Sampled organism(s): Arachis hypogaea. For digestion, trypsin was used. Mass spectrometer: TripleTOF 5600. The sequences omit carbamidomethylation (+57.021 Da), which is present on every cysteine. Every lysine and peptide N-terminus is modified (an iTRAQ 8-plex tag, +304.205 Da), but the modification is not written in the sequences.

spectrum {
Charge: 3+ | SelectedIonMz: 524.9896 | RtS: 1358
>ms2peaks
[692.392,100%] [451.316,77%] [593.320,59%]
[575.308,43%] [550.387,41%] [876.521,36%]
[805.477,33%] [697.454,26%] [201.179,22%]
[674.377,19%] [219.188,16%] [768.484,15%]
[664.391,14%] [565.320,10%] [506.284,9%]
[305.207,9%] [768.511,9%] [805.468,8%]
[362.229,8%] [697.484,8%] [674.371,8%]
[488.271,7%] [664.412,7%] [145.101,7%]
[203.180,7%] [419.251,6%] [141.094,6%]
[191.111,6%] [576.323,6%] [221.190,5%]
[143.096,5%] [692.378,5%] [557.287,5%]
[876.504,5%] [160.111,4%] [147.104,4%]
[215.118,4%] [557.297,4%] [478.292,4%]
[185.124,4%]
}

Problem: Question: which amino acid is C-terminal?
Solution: Lysine, K.

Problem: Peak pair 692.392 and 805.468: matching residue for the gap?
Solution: The observed gap, 113.076, agrees with the residue mass of leucine or isoleucine (L/I), 113.084.

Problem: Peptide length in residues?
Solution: The peptide has 10 residues.

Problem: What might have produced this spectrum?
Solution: GGSSVIAFVK
Certainty: firm

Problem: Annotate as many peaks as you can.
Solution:
m/z 362.229: b1
m/z 419.251: b2
m/z 451.316: y1
m/z 478.292: a3
m/z 488.271: b3-H2O
m/z 506.284: b3
m/z 550.387: y2
m/z 565.320: a4
m/z 575.308: b4-H2O
m/z 593.320: b4
m/z 664.391: a5
m/z 674.377: b5-H2O
m/z 692.392: b5
m/z 697.454: y3
m/z 768.484: y4
m/z 805.468: b6
m/z 876.504: b7

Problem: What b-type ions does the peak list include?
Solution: b1, b2, b3, b4, b5, b6 and b7.

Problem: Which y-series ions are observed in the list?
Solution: y1, y2, y3 and y4.